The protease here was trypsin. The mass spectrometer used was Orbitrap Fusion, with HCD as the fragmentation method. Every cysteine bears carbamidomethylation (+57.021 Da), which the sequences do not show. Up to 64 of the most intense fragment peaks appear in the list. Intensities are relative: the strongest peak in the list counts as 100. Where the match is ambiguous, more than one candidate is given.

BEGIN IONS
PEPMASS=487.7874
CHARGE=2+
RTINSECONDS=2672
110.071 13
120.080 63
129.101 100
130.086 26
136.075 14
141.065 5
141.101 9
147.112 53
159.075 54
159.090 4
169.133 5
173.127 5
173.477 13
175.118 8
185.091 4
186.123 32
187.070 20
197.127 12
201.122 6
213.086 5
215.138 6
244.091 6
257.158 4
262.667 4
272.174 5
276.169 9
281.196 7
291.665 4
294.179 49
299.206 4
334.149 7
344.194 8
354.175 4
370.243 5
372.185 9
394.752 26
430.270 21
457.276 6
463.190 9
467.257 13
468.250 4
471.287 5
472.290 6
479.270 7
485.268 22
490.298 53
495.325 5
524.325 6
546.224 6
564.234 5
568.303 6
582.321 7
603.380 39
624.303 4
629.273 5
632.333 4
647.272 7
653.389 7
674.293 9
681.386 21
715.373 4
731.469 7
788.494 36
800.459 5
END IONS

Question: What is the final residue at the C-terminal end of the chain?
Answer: Lysine, written K.

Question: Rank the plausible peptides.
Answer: DAGKLPVFK
Conf.: 99%

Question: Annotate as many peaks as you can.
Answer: y1 = 147.112, y2 = 294.179, y4 = 490.298, y5 = 603.380, y6 = 731.469, y7 = 788.494, y7++ = 394.752, y8++ = 430.270, b2 = 187.070, b3 = 244.091, b4 = 372.185, b5 = 485.268, b6 = 582.321, b6++ = 291.665, b7 = 681.386, y1-H2O = 129.101, y1-NH3 = 130.086, y2-H2O = 276.169, y4-H2O = 472.290, b4-H2O = 354.175, b5-H2O = 467.257, a2 = 159.075, a5 = 457.276, a7 = 653.389, p-NH3++ = 479.270, internal PV-CO = 169.133, internal GK = 186.123, internal PV = 197.127, internal AGK = 257.158, internal GKL = 299.206, internal PVF = 344.194, internal AGKL = 370.243, F immonium = 120.080